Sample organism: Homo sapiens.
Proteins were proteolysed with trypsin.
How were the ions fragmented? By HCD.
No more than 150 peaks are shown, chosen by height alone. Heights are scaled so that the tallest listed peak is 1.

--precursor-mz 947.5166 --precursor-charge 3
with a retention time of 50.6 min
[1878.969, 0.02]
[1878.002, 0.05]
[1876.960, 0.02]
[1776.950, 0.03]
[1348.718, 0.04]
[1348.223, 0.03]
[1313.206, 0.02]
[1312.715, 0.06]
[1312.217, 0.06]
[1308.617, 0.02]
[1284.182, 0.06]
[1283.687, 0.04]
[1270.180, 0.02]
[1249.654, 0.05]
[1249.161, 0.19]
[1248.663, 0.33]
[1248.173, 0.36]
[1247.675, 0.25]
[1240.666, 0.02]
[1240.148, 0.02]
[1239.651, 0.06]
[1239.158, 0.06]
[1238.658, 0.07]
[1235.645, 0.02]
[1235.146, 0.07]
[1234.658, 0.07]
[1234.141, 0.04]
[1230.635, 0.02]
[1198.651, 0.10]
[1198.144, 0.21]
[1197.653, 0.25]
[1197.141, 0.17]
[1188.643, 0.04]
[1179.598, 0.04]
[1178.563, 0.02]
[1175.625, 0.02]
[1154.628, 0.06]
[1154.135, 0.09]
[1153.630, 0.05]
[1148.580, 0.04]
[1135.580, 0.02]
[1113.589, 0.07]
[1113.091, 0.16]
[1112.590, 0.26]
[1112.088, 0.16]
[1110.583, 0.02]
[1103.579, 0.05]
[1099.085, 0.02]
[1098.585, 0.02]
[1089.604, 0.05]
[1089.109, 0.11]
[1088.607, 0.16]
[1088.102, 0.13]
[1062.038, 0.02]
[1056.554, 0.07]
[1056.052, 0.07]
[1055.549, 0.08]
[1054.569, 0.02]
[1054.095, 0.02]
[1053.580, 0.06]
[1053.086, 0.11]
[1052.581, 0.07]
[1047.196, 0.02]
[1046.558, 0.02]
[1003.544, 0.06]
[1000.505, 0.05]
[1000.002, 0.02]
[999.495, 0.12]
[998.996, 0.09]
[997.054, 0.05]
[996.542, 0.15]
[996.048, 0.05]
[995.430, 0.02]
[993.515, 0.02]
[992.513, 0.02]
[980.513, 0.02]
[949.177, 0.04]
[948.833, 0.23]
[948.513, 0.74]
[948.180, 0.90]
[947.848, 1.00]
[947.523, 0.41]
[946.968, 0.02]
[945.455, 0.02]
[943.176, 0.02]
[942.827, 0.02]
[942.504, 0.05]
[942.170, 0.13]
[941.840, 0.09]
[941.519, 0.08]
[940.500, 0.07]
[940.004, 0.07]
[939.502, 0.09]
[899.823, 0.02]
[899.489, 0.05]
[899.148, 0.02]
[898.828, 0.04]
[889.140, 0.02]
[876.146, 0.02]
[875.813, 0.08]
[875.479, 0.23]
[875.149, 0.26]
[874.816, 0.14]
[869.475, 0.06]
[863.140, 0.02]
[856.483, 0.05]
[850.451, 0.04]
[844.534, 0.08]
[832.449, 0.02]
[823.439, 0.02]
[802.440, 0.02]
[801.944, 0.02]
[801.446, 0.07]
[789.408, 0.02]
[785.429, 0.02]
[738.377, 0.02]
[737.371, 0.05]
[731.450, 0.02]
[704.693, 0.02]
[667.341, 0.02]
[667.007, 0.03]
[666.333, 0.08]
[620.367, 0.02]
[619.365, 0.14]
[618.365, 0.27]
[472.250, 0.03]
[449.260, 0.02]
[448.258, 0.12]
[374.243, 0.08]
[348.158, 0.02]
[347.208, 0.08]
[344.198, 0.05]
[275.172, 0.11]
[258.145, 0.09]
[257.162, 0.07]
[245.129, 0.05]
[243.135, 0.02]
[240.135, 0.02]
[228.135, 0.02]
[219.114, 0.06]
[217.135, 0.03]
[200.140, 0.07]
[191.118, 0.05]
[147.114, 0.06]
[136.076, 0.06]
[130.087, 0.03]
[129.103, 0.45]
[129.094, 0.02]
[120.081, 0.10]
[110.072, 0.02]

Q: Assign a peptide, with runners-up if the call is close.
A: FAKTSMALLFEHRYSVDLLPFVQK
Probability correct: 99%

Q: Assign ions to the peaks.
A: 110.072 immonium H; 120.081 immonium F; 129.103 y1-H2O; 130.087 y1-NH3; 136.076 immonium Y; 147.114 y1; 191.118 a2; 200.140 int AK; 217.135 int PF-CO; 219.114 b2; 228.135 int VQ; 245.129 int PF; 257.162 y2-H2O; 258.145 y2-NH3; 275.172 y2; 344.198 int PFV; 347.208 b3; 374.243 y3; 448.258 b4; 449.260 b4 M+1; 618.365 y5; 619.365 y5 M+1; 620.367 y5 M+2; 666.333 b6; 667.341 b6 M+1; 731.450 y6; 737.371 b7; 738.377 b7 M+1; 801.446 y13 2+; 801.944 y13 2+ M+1; 802.440 y13 2+ M+2; 832.449 b8-H2O; 844.534 y7; 850.451 b8; 874.816 y22 3+; 875.149 y22 3+ M+1; 875.479 y22 3+ M+2; 875.813 y22 3+ M+3; 939.502 y15 2+; 940.004 y15 2+ M+1; 940.500 y15 2+ M+2; 941.519 parent-H2O 3+; 941.840 parent-NH3 3+; 942.170 parent-NH3 3+ M+1; 942.504 parent-NH3 3+ M+2; 996.048 y16 2+; 998.996 b17 2+; 999.495 b17 2+ M+1; 1000.002 b17 2+ M+2; 1000.505 b17 2+ M+3; 1052.581 y17 2+; 1053.086 y17 2+ M+1; 1053.580 y17 2+ M+2; 1055.549 b18 2+; 1056.052 b18 2+ M+1; 1056.554 b18 2+ M+2; 1088.102 y18 2+; 1088.607 y18 2+ M+1; 1089.109 y18 2+ M+2; 1089.604 y18 2+ M+3; 1103.579 b19-NH3 2+; 1112.088 b19 2+; 1112.590 b19 2+ M+1; 1113.091 b19 2+ M+2; 1113.589 b19 2+ M+3; 1153.630 y19 2+; 1154.135 y19 2+ M+1; 1154.628 y19 2+ M+2; 1188.643 y20-NH3 2+; 1197.141 y20 2+; 1234.141 b21 2+; 1238.658 y21-H2O 2+; 1239.158 y21-H2O 2+ M+1; 1239.651 y21-H2O 2+ M+2; 1240.148 y21-H2O 2+ M+3; 1247.675 y21 2+; 1248.173 y21 2+ M+1; 1248.663 y21 2+ M+2; 1249.161 y21 2+ M+3; 1283.687 b22 2+; 1284.182 b22 2+ M+1; 1878.002 y15